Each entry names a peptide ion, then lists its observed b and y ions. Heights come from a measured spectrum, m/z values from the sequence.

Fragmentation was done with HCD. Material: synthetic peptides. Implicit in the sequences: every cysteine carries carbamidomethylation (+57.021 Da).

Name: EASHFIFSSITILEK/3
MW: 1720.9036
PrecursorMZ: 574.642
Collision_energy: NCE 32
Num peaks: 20
147.113 17 y1+
276.155 20 y2+
343.169 2 b6++
358.731 3 y6++
389.239 43 y3+
416.703 2 b7++
425.178 9 b4+
502.324 24 y4+
572.246 31 b5+
603.371 100 y5+
610.801 2 b11++
685.330 34 b6+
716.455 28 y6+
803.487 33 y7+
832.399 14 b7+
890.519 34 y8+
919.431 4 b8+
1006.463 4 b9+
1037.588 8 y9+
1297.740 1 y11+

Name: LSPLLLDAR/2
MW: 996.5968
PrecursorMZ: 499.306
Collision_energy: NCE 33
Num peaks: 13
175.119 5 y1+
201.123 19 b2+
246.156 58 y2+
298.176 7 b3+
361.183 12 y3+
399.248 82 y7++
411.260 4 b4+
442.764 4 y8++
474.267 38 y4+
587.351 100 y5+
700.435 44 y6+
797.488 54 y7+
884.520 7 y8+

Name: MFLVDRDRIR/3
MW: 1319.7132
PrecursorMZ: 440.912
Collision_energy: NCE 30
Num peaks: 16
175.119 24 y1+
222.656 24 y3++
279.116 38 b2+
280.169 4 y4++
288.203 10 y2+
358.220 60 y5++
392.200 9 b3+
415.733 7 y6++
465.267 23 y7++
491.269 1 b4+
521.809 100 y8++
559.331 3 y4+
573.808 2 b9++
595.344 98 y9++
606.296 2 b5+
877.424 5 b7+

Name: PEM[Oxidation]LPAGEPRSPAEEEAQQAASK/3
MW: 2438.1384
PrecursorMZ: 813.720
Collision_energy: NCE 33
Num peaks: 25
147.113 8 y1+
227.103 35 b2+
234.145 21 y2+
305.182 16 y3+
374.138 94 b3+
376.219 14 y4+
487.222 19 b4+
504.278 8 y5+
584.275 2 b5+
632.336 3 y6+
703.373 4 y7+
799.892 28 y15++
804.372 5 b15++
832.416 2 y8+
868.893 5 b16++
892.924 9 y17++
904.412 5 b17++
928.443 8 y18++
961.458 4 y9+
968.441 14 b18++
976.969 100 y19++
1033.511 14 y20++
1107.029 9 y21++
1171.550 5 y22++
1258.591 2 y12+

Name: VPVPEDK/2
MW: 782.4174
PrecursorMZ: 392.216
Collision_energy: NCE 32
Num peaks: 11
147.113 3 y1+
197.128 24 b2+
244.621 2 y4++
262.140 23 y2+
296.197 1 b3+
342.682 11 y6++
391.182 4 y3+
488.235 100 y4+
522.292 1 b5+
587.304 11 y5+
684.356 8 y6+

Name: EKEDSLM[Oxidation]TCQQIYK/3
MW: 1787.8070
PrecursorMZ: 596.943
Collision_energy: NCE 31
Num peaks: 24
147.113 66 y1+
258.145 9 b2+
310.176 100 y2+
351.669 3 b6++
387.187 7 b3+
420.208 12 y6++
423.260 28 y3+
425.187 6 b7++
470.731 9 y7++
475.710 4 b8++
502.214 11 b4+
544.249 9 y8++
551.319 24 y4+
589.246 17 b5+
619.755 4 b10++
679.377 45 y5+
683.784 5 b11++
702.330 34 b6+
740.326 2 b12++
839.408 56 y6+
849.366 9 b7+
940.456 100 y7+
1087.491 12 y8+
1238.503 3 b10+

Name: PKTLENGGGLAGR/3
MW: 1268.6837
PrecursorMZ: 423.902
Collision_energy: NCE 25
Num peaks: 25
175.119 6 y1+
208.634 11 y4++
226.155 7 b2+
232.140 22 y2+
237.145 3 y5++
265.656 5 y6++
294.167 3 y7++
303.178 100 y3+
327.203 4 b3+
342.190 9 b6++
351.188 3 y8++
370.701 4 b7++
399.211 4 b8++
416.262 21 y4+
473.283 42 y5+
484.264 3 b10++
530.305 35 y6+
548.293 3 b12++
569.329 12 b5+
586.823 6 y12++
587.326 42 y7+
683.372 7 b6+
701.369 7 y8+
740.394 5 b7+
854.437 14 b9+

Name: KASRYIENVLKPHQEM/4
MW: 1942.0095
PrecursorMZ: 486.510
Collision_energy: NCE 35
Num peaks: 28
150.058 100 y1+
200.139 4 b2+
279.101 5 y2+
303.672 2 b5++
321.139 1 y5++
327.844 2 y8+++
360.214 7 b6++
407.159 10 y3+
424.735 22 b7++
441.729 3 y7++
481.756 75 b8++
512.960 46 b13+++
531.291 39 b9++
544.218 19 y4+
555.646 9 b14+++
581.966 4 y14+++
587.833 6 b10++
598.660 4 b15+++
605.645 12 y15+++
641.271 40 y5+
719.420 4 b6+
768.936 6 b13++
769.366 14 y6+
848.462 5 b7+
882.450 6 y7+
962.505 11 b8+
1061.574 4 b9+
1174.658 3 b10+

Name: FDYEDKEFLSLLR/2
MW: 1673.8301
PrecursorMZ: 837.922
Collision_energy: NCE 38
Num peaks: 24
175.119 47 y1+
263.103 62 b2+
288.203 12 y2+
401.287 10 y3+
426.166 14 b3+
488.319 41 y4+
503.308 9 y8++
555.209 4 b4+
560.822 6 y9++
601.403 42 y5+
625.343 3 y10++
670.235 3 b5+
706.875 10 y11++
748.472 96 y6+
764.388 5 y12++
877.514 100 y7+
927.373 5 b7+
1005.609 57 y8+
1074.442 1 b8+
1120.636 59 y9+
1187.526 1 b9+
1249.679 30 y10+
1412.742 11 y11+
1527.769 3 y12+

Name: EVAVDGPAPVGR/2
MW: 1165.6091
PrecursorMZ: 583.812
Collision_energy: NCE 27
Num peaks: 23
175.119 2 y1+
229.118 22 b2+
232.140 6 y2+
298.679 3 y6++
300.155 32 b3+
327.190 2 y7++
331.209 1 y3+
384.704 2 y8++
399.224 6 b4+
428.262 20 y4+
434.238 2 y9++
469.756 4 y10++
499.299 3 y5+
514.251 3 b5+
519.291 1 y11++
571.272 2 b6+
596.352 31 y6+
653.373 64 y7+
739.362 1 b8+
768.400 100 y8+
867.468 26 y9+
935.483 1 b10+
938.505 37 y10+

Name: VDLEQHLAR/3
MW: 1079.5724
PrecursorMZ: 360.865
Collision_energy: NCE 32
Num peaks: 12
175.119 49 y1+
215.103 13 b2+
246.156 54 y2+
248.653 36 y4++
312.682 4 y5++
359.240 66 y3+
377.204 8 y6++
433.746 12 y7++
491.259 11 y8++
496.299 100 y4+
624.358 74 y5+
753.400 78 y6+